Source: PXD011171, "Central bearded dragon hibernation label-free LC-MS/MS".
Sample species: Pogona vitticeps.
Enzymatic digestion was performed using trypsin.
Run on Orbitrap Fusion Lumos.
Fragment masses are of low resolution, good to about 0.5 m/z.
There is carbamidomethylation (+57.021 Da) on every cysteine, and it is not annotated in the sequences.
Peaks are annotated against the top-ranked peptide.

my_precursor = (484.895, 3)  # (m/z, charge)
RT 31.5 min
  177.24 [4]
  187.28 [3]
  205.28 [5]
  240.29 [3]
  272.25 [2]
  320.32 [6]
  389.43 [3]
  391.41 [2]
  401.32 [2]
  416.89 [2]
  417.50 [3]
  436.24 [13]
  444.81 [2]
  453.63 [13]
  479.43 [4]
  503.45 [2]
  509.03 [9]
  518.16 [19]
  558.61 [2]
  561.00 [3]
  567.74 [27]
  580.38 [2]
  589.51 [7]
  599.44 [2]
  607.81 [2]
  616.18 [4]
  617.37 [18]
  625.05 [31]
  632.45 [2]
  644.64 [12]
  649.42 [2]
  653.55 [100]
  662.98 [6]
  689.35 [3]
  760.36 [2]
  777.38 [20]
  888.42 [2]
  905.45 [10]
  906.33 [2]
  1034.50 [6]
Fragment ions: 177.24 [a2]; 205.28 [b2]; 389.43 [y6^2]; 436.24 [y11^3 or b11^3]; 453.63 [y7^2]; 509.03 [y8-H2O^2]; 518.16 [y8^2]; 567.74 [y9^2]; 617.37 [y5]; 625.05 [y10^2]; 653.55 [y11^2]; 760.36 [y6-NH3]; 777.38 [y6]; 905.45 [y7]; 906.33 [y7+i]; 1034.50 [y8]
Putative peptide: FGDVEKCPRCGK (prob. 99%)
Chemical formula: C60H97N19O19S2; Explained intensity: 78%; Backbone bonds with an ion: 7 of 11; Taxon: Pogona vitticeps